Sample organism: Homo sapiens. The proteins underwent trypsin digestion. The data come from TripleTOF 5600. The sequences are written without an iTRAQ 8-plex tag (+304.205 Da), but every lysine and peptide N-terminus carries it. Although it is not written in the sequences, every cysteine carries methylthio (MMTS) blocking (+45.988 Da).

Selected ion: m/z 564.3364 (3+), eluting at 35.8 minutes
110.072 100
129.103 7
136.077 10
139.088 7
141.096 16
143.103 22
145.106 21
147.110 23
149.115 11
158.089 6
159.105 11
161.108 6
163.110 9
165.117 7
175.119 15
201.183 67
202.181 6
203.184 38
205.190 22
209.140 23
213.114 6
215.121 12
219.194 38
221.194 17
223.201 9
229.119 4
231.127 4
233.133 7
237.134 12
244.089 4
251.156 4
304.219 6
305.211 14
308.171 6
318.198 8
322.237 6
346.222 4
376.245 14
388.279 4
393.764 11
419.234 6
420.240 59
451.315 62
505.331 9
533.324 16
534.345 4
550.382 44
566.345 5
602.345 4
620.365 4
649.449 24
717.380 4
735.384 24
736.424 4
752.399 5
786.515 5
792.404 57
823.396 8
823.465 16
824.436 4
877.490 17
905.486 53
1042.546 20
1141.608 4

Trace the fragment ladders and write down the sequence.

Taking the precursor at m/z 564.3364 with its charge of 3+, we get a neutral mass of 1689.987 Da.

y ladder as read from the C-terminus, with water plus a proton (19.018) as the base:
y1 451.315: +432.297 = K(+304.21)
y2 550.382: +99.067 = V
y3 649.449: +99.067 = V
y4 786.515: +137.066 = H
The whole peptide (MH+) lies 904.48 above the last y ion, matching a stretch of undetermined residues

b series from the N-terminal end, starting value H+ (1.007):
b1 420.240: +419.233 = D with the terminal +304.21
b2 533.324: +113.084 = L/I
b3 620.365: +87.041 = S
b4 735.384: +115.019 = D
b5 792.404: +57.020 = G
b6 905.486: +113.082 = L/I
b7 1042.546: +137.060 = H
b8 1141.608: +99.062 = V
Beyond the last b ion, up to the whole peptide (MH+, less water): 531.38 = a gap that may be K(+304.21) + V (this step gives no order)

Peptide match DLSDGIHVVK; calc. mass 1689.987 Da. The ladders do not distinguish L from I.

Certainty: almost certain
Fragment annotation: 110.072 imm(H), 451.315 y1, 420.240 b1, 792.404 b5, 905.486 b6, 550.382 y2, 649.449 y3, 735.384 b4, 209.140 internal HV-CO, 1042.546 b7, 877.490 a6, 533.324 b2, 305.211 whole tag, 237.134 internal HV, 393.764 y4(2+), 505.331 a2, 308.171 internal GIH, 786.515 y4, 602.345 b3-H2O, 1141.608 b8, 717.380 b4-H2O, 620.365 b3